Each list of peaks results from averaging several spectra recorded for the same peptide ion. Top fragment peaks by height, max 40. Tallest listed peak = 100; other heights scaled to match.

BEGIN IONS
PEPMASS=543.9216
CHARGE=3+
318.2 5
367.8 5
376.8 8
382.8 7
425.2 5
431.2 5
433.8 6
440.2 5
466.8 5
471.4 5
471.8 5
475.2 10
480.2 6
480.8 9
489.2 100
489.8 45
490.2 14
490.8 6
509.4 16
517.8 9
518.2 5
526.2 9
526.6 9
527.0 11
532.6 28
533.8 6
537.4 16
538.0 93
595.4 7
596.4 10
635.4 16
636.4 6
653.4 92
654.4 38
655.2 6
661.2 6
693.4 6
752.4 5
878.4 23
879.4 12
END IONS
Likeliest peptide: FTSNNEANVGSFNTK [very high, 99%]
Formula: C69H104N20O26 | Backbone bonds with an ion: 6 of 14 | Order not shown by the fragments: F1-E6, F12-K15
Peak annotations:
489.2,b9 2+
538.0,precursor-H2O 3+
653.4,y6
654.4,y6 isotope
878.4,b8
509.4,y4
879.4,b8 isotope
596.4,y5
517.8,b10 2+
376.8,y7 2+
382.8,b7 2+
433.8,y8 2+
693.4,b6
752.4,y7

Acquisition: The biological material was derived from Danio rerio. Method used for fragmentation: CID. Low-resolution MS/MS; allow 0.5 m/z on fragment masses.